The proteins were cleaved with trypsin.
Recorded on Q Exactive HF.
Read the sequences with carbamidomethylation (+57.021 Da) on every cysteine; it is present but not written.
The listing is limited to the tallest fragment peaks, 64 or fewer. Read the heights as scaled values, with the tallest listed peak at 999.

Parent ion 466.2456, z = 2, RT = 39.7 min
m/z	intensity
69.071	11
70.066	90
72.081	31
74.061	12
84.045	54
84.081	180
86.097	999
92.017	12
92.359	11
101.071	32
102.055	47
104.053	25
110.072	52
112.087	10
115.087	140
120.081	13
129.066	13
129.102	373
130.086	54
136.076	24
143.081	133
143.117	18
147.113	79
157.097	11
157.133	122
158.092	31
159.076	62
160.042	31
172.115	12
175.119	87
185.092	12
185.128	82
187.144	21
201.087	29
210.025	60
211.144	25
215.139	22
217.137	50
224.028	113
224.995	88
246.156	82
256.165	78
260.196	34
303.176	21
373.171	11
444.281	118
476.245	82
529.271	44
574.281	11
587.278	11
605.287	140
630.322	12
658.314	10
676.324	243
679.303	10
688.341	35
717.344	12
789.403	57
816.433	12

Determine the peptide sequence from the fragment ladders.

The precursor has m/z 466.2456 and charge 2+, which gives a neutral mass of 930.477 Da.

The y ladder begins at 19.018 (water plus a proton) and is read from the C-terminus:
y1 175.119: +156.101 = R
y2 246.156: +71.037 = A
y4 476.245: +230.089 = maybe E + T, or M + V; order not shown
y5 605.287: +129.042 = E
y6 676.324: +71.037 = A
y7 789.403: +113.079 = L/I
The whole peptide (MH+) lies 142.08 above the last y ion, matching a gap consistent with A + A

The b series is read from the N-terminus and starts from a proton (1.007):
b2 143.081: +142.074 = a gap consistent with A + A
b3 256.165: +113.084 = L/I

From these steps alone: {142.074}LAE{230.089}AR. I and L are not distinguished.

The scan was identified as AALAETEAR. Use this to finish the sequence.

AA weighs 142.074, for the gap of 142.074.
TE weighs 230.090, for the gap of 230.089.
Total: 930.477 Da calculated, 930.477 Da from the precursor.

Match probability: 99%
Fragment assignments: imm(T) (74.061); imm(E-H2O) (84.045); imm(L/I) (86.097); imm(E) (102.055); imm(R-NH3) (112.087); a2 (115.087); b2 (143.081); internal AL-CO (157.133); y1-NH3 (158.092); y1 (175.119); internal AL (185.128); internal AE (201.087); y2 (246.156); b3 (256.165); y4 (476.245); y5-H2O (587.278); y5 (605.287); y6-H2O (658.314); y6 (676.324); y7 (789.403)